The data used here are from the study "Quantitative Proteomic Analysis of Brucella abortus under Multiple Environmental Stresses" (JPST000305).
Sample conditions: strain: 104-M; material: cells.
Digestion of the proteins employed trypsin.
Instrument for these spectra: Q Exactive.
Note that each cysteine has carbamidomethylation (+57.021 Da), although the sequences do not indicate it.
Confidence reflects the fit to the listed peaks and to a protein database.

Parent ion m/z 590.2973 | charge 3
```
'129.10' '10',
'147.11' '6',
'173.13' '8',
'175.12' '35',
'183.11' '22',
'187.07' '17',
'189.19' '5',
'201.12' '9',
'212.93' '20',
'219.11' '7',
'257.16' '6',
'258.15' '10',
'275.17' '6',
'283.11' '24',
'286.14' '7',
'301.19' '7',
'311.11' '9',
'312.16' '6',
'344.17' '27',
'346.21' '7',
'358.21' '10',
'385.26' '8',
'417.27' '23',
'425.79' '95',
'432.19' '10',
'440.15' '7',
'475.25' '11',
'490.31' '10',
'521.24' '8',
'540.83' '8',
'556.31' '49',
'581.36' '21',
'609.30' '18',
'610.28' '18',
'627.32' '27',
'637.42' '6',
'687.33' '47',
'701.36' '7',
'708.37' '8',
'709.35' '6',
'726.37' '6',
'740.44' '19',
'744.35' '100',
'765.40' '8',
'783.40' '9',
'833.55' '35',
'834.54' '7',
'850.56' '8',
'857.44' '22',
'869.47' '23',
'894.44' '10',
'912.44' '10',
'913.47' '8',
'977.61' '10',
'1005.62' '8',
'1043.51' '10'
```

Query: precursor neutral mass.
The m/z less the proton mass (1.00728), all multiplied by 3, is 1767.870 Da.

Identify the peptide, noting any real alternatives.
QPASTAAVGELGPDEAQK (0.99)

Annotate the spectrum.
129.10: y1-H2O | 147.11: y1 | 257.16: y2-H2O | 258.15: y2-NH3 | 275.17: y2 | 286.14: internal VGE | 344.17: y6++ | 346.21: y3 | 475.25: y4 | 609.30: b7-H2O | 610.28: b7-NH3 | 627.32: b7 | 687.33: y6 | 708.37: b8-H2O | 709.35: b8-NH3 | 744.35: y7 | 765.40: b9-H2O | 783.40: b9 | 857.44: y8 | 894.44: b10-H2O | 912.44: b10 | 1043.51: y10

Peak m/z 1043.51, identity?
The signal at m/z 1043.51 is annotated y10: the last 10 residues (GELGPDEAQK), charge 1+.

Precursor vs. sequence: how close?
Using the theoretical m/z of 590.2952, one obtains an error of +3.5 ppm.

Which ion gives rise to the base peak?
The ion observed at m/z 744.35 is y7. It represents the last 7 residues (GPDEAQK), charge 1+.

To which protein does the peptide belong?
Lipoprotein (BruAb2_0198, Q579P2), residues 185 to 202.